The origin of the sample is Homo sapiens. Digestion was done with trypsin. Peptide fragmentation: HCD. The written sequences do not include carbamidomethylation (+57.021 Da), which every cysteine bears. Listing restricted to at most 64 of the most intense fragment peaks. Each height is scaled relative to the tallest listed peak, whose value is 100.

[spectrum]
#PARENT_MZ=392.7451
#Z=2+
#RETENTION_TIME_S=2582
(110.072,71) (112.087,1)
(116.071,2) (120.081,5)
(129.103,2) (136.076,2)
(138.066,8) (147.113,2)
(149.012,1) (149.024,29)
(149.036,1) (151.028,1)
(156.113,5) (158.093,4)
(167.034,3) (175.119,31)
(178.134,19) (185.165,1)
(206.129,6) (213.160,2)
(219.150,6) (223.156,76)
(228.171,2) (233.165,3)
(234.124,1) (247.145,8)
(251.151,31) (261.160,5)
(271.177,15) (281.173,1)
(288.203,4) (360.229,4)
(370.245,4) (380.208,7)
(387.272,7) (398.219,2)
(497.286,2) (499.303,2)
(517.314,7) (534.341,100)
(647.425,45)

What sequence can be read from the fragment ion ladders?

Precursor at m/z 392.7451 and 2+, hence neutral mass 783.476 Da.

y ions in order from the C-terminus, measured from water plus a proton (19.018):
y1 175.119: +156.101 = R
y2 288.203: +113.084 = L/I
y3 387.272: +99.069 = V
y4 534.341: +147.069 = F
y5 647.425: +113.084 = L/I
Interval from the last y ion to the full peptide (MH+): 137.06 = H

b-ion ladder, read starting at the N-terminus, from a single proton (1.007):
b2 251.151: +250.144 = a gap that fits H + L/I (order open)
b3 398.219: +147.068 = F
b4 497.286: +99.067 = V
Going from the last b ion to the whole peptide (MH+ minus water): 269.19 = a gap that fits L/I + R (order open)

Peptide matched to the spectrum: HIFVLR, computed mass 783.476 Da. The ladders do not distinguish L from I.

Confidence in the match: 0.99
Ions assigned: 534.341 (y4), 223.156 (a2), 110.072 (immonium H), 647.425 (y5), 175.119 (y1), 251.151 (b2), 271.177 (y2-NH3), 247.145 (int(FV)), 380.208 (b3-H2O), 387.272 (y3), 517.314 (y4-NH3), 219.150 (int(FV-CO)), 261.160 (int(IF)), 120.081 (immonium F), 158.093 (y1-NH3), 360.229 (int(IFV)), 288.203 (y2), 370.245 (y3-NH3), 233.165 (int(IF-CO)), 398.219 (b3), 497.286 (b4), 213.160 (int(VL)), 185.165 (int(VL-CO)), 112.087 (immonium R-NH3)